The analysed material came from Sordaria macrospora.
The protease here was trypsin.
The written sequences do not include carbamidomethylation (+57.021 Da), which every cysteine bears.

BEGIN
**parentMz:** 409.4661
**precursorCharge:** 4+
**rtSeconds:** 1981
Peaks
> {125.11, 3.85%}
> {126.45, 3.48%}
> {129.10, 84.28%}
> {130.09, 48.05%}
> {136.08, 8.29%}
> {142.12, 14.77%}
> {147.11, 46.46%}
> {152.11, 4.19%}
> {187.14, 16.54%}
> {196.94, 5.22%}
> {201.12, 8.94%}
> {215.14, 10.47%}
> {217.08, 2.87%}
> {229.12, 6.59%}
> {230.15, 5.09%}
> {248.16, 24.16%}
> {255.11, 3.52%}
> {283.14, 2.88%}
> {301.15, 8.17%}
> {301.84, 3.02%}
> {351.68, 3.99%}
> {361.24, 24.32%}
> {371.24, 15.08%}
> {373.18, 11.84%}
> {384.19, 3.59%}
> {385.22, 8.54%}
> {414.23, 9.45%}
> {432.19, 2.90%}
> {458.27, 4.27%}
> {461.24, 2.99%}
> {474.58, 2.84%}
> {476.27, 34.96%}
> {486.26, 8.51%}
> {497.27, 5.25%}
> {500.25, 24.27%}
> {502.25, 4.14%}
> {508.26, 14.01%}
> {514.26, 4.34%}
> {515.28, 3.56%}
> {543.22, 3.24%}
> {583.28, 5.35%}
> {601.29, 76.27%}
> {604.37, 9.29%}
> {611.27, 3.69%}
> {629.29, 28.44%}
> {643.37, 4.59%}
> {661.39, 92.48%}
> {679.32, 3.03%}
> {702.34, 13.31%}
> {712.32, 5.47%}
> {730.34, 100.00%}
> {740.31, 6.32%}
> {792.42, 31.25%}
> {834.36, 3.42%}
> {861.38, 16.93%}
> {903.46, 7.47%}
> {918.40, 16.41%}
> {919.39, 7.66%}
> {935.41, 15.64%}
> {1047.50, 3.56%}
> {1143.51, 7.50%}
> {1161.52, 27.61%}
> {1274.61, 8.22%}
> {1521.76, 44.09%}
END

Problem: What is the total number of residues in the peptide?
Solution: Residues: 14.

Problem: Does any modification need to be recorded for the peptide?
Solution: The answer is no.

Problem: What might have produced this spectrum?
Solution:
  LTDRLDEMGKDLTK 95%

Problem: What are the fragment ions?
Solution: 147.11 is y1 +K; 248.16 is y2 +T; 361.24 is y3 +L; 476.27 is y4 +D; 604.37 is y5 +K; 661.39 is y6 +G; 792.42 is y7 +M; 461.24 is y8++ +E; 1521.76 is y13; 215.14 is b2 +LT; 486.26 is b4 +DR; 1274.61 is b11; 129.10 is y1-H2O; 130.09 is y1-NH3; 230.15 is y2-H2O; 458.27 is y4-H2O; 643.37 is y6-H2O; 903.46 is y8-H2O; 702.34 is y12-NH3++; 629.29 is b11-NH3++; 187.14 is a2; 201.12 is internal-LD-CO; 217.08 is internal-TD; 229.12 is internal-LD; 301.15 is internal-GKD; 373.18 is internal-TDR; 385.22 is internal-DRL; 414.23 is internal-GKDL; 432.19 is internal-MGKD; 500.25 is internal-DRLD; 514.26 is internal-RLDE

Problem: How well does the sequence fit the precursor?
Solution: Theoretical m/z 409.4659; mass error +0.5 ppm.

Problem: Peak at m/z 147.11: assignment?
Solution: m/z 147.11, ion y1, the last residue (K), charge 1+.

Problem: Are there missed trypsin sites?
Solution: 2, after R4 and K10.